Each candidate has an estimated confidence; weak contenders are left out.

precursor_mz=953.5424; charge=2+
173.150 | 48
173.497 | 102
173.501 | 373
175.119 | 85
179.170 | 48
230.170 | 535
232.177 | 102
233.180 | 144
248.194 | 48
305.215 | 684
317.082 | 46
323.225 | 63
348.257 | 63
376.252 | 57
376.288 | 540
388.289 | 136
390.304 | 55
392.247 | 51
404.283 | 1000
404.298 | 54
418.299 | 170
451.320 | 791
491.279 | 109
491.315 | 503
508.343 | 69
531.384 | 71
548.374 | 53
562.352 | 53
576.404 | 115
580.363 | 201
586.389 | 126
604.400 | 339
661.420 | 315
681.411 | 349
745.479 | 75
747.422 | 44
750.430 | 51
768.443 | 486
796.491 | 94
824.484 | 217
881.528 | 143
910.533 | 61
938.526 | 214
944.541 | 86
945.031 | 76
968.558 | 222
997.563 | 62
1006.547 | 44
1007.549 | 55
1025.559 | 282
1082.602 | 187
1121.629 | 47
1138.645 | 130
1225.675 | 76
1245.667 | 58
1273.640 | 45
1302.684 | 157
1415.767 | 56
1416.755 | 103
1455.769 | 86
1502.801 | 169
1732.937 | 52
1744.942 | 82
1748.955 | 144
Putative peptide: (+304.21)-VSLGYNSLSTEK(+304.21)
Confidence in the match: 99%
Close rivals: -
Modified residues: a TMTpro tag on the N-terminus and a TMTpro tag on K12 | Elemental formula: C72[13C]14H142N16[15N]4O27 | Monoisotopic mass: 1905.0704 Da | Error: -0.1 ppm | Stretches of unproven order: none
Ion assignments:
ion	m/z
y1	451.320
y2	580.363
y3	681.411
y4	768.443
y5	881.528
y6	968.558
y7	1082.602
y8	1245.667
y9	1302.684
y10	1415.767
y11	1502.801
b1	404.283
b2	491.315
b3	604.400
b4	661.420
b5	824.484
b6	938.526
b7	1025.559
b8	1138.645
b9	1225.675
b11	1455.769
y2-H2O	562.352
y4-H2O	750.430
b3-H2O	586.389
b7-H2O	1007.549
a1	376.288
a3	576.404
a5	796.491
a6	910.533
a7	997.563
prec-H2O++	944.541
prec-NH3++	945.031
intact tag	305.215

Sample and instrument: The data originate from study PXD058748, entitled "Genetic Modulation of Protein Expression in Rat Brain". Sample: Rattus norvegicus. Sample conditions: material: whole brain. Enzymatic digestion was performed using trypsin. The measurements used Orbitrap Fusion as the mass spectrometer and HCD for fragmentation.